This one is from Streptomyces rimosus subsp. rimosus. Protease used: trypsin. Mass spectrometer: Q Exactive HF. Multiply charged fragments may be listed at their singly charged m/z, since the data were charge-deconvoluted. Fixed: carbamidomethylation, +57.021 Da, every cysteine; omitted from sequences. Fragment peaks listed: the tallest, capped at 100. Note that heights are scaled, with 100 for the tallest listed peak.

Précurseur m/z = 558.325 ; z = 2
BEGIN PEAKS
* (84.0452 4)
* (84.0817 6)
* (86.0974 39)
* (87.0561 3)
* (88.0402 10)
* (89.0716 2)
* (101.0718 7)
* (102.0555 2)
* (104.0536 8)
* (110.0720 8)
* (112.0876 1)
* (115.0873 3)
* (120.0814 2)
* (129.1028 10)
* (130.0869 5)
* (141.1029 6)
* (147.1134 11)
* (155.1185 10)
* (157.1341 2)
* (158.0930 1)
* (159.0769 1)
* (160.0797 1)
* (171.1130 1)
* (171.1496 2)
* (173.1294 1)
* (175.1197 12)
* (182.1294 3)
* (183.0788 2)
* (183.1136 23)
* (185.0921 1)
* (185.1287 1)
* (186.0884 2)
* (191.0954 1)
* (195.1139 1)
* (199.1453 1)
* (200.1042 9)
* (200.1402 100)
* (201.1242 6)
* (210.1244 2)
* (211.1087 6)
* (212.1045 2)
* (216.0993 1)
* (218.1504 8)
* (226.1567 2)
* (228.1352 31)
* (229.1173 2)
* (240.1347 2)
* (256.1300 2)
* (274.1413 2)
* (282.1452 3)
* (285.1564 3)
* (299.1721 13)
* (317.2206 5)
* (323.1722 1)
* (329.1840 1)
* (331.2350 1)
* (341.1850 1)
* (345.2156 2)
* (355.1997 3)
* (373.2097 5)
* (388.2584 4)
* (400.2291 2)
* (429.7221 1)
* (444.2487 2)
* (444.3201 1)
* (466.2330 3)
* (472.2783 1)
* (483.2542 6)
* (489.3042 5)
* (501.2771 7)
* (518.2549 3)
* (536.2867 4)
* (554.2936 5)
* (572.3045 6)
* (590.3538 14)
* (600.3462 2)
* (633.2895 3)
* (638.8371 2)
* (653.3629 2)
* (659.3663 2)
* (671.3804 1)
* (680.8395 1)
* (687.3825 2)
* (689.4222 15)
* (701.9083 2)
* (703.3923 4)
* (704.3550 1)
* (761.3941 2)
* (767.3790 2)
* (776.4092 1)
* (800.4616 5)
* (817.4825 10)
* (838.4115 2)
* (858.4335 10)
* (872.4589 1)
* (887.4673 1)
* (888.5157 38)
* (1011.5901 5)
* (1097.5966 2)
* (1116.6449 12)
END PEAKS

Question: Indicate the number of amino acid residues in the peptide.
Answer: Its length is 11 residues.

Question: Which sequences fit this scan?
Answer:
1) NIAQVTTAVAK [very high]

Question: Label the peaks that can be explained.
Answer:
  200.1402 a2
  86.0974 immonium L/I
  888.5157 y9
  228.1352 b2
  689.4222 y7
  590.3538 y6
  299.1721 b3
  147.1134 y1
  129.1028 y1-H2O
  817.4825 y8
  200.1042 internal AQ
  218.1504 y2
  101.0718 immonium Q
  211.1087 b2-NH3
  201.1242 y2-NH3
  84.0817 immonium K-NH3
  373.2097 internal VTTA
  800.4616 y8-NH3
  317.2206 y3
  130.0869 y1-NH3
  489.3042 y5
  84.0452 immonium Q-NH3
  388.2584 y4
  282.1452 b3-NH3
  87.0561 a1
  274.1413 internal TTA
  256.1300 internal TTA-H2O
  345.2156 y7++
  157.1341 internal IA-CO
  210.1244 b2-H2O
  329.1840 internal QVT
  472.2783 y5-NH3
  171.1130 internal AV
  185.1287 internal IA

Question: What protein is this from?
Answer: histidine kinase (barA1, A0ABY3YRU7), residues 214 to 224.

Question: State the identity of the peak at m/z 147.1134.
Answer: m/z 147.1134 is assigned as y1, that is, the last residue (K), charge 1+.

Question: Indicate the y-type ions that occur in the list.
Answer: y1, y2, y3, y4, y5, y6, y7, y8 and y9.